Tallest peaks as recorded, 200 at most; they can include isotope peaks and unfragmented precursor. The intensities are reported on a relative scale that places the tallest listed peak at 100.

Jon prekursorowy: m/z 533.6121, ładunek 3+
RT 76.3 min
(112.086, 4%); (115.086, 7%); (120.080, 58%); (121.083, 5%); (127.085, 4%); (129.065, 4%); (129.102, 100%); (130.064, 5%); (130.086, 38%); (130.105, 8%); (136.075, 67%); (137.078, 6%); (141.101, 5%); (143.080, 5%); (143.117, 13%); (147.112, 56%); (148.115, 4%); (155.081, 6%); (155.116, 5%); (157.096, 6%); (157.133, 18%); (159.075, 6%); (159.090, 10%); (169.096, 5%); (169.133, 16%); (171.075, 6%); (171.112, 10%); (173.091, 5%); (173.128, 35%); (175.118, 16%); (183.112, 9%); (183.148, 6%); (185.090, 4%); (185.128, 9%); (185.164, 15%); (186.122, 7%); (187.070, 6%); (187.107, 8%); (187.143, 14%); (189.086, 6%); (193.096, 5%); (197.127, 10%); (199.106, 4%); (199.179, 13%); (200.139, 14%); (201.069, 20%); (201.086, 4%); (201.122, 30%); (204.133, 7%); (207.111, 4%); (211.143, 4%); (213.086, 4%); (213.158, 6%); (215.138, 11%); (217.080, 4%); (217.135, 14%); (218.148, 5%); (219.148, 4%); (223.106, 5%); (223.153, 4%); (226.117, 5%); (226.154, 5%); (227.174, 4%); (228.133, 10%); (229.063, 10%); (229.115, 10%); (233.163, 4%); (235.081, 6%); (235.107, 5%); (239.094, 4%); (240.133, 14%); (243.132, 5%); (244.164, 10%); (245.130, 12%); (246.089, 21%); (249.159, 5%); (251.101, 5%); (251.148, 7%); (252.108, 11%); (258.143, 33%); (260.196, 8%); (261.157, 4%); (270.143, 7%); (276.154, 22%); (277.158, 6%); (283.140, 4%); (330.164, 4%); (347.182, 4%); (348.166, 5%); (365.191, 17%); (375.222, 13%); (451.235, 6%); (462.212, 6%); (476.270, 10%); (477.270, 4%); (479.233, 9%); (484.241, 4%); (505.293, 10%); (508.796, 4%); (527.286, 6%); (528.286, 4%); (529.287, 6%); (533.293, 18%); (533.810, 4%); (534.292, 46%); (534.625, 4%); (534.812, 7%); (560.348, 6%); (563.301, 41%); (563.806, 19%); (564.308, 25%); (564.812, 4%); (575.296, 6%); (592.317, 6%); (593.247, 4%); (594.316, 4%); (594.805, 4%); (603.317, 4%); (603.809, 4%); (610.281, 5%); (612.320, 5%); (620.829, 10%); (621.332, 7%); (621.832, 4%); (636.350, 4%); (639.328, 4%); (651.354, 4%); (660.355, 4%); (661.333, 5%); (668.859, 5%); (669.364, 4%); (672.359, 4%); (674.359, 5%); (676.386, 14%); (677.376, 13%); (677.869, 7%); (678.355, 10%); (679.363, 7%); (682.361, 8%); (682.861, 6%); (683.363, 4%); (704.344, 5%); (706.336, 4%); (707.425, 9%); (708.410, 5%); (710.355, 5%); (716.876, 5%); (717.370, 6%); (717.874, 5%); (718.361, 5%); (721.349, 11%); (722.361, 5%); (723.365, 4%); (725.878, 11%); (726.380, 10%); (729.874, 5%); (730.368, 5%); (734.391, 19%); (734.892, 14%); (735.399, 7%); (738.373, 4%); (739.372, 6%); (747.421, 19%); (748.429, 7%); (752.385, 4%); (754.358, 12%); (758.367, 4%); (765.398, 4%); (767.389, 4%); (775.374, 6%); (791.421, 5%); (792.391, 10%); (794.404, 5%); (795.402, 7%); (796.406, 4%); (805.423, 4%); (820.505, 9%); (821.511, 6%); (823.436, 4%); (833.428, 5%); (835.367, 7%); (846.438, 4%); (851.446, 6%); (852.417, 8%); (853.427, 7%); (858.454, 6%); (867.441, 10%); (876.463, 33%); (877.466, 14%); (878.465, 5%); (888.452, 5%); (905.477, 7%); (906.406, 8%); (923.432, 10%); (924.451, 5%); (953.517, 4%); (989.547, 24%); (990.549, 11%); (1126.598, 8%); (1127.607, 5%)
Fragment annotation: 147.112: y1 +K, 276.154: y2 +Q(deam), 375.222: y3 +V, 476.270: y4 +T, 563.301: y5 +S, 676.386: y6 +I, 747.421: y7 +A, 876.463: y8 +E, 989.547: y9 +L, 1126.598: y10 +H, 620.829: y11++ +N, 677.376: y12++ +L, 734.391: y13++ +N, 246.089: b2 +MN, 923.432: b8, 129.102: y1-H2O, 130.086: y1-NH3, 258.143: y2-H2O, 858.454: y8-H2O, 612.320: y11-NH3++, 668.859: y12-NH3++, 725.878: y13-NH3++, 229.063: b2-NH3, 593.247: b5-NH3, 706.336: b6-NH3, 835.367: b7-NH3, 906.406: b8-NH3, 330.164: internal TVQ(deam), 365.191: internal LNH, 479.233: internal NLNH, 130.105: y1-H2O isotope, 148.115: y1 isotope, 277.158: y2 isotope, 477.270: y4 isotope, 564.308: y5 isotope, 621.332: y11++ isotope, 621.832: y11++ 2nd isotope, 669.364: y12-NH3++ isotope, 726.380: y13-NH3++ isotope, 734.892: y13++ isotope, 735.399: y13++ 2nd isotope, 748.429: y7 isotope, 877.466: y8 isotope, 878.465: y8 2nd isotope, 990.549: y9 isotope, 1127.607: y10 isotope
Candidate: MNLNHLEAISTVQ(deam)K
Estimated confidence: 99%
Formula: C68H115N19O23S; Precursor mass error: +0.7 ppm; Share of listed intensity explained: 37%; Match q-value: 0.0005; Neutral mass: 1597.814 Da; Residues whose order the peaks leave open: none

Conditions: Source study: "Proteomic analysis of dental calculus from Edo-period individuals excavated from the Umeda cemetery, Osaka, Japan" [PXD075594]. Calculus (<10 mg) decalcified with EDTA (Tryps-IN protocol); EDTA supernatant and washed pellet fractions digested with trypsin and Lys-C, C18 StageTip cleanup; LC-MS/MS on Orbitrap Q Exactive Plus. The sample: organism: Homo sapiens; material: dental calculus (archaeological). Proteolysis: trypsin. Instrument: Q Exactive Plus, HCD.